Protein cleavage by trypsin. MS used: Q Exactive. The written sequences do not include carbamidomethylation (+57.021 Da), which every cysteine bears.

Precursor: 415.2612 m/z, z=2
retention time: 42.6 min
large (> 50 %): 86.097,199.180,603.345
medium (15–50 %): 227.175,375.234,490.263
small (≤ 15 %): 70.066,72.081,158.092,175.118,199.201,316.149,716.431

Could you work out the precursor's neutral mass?
828.508 Da; that is (m/z − 1.00728) times 2.

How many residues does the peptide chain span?
The peptide is 7 residues long.

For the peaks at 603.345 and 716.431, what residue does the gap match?
The residue matching the gap of 113.086 is leucine or isoleucine (L/I), residue mass 113.084.

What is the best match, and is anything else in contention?
#1 LLLDSLR (very high)

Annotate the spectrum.
86.097 -> imm. L/I | 158.092 -> y1-NH3 | 175.118 -> y1 | 199.180 -> a2 | 227.175 -> b2 | 316.149 -> int LDS | 375.234 -> y3 | 490.263 -> y4 | 603.345 -> y5 | 716.431 -> y6

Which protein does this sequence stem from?
Ribokinase (rbsK, A0A9R0PKV1), residues 70 to 76.

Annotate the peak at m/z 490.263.
The annotation at m/z 490.263 is y4, which stands for the last 4 residues (DSLR), charge 1+.